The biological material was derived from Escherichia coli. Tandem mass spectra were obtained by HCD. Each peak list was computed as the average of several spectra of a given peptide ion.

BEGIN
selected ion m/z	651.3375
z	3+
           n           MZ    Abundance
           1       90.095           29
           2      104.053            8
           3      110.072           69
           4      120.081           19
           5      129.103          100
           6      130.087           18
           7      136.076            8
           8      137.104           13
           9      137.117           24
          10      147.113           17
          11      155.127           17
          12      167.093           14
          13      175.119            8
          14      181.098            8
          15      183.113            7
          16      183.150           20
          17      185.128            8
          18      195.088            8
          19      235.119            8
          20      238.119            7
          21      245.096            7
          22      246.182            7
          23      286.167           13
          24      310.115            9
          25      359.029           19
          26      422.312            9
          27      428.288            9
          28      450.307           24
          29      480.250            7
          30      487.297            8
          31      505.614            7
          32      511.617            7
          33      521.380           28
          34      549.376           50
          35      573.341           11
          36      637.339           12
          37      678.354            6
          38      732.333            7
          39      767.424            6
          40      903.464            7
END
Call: KVVMTGPS[+57.0215]KDNTPM[+15.9949]FVK
P(correct): 0.60
Runners-up: none
Fragment annotation: 129.103 = y1-18, 120.081 = F immonium, 130.087 = y1-17, 147.113 = y1, 637.339 = y5, 573.341 = y5-64, 104.053 = M immonium, 246.182 = y2, 903.464 = b16^2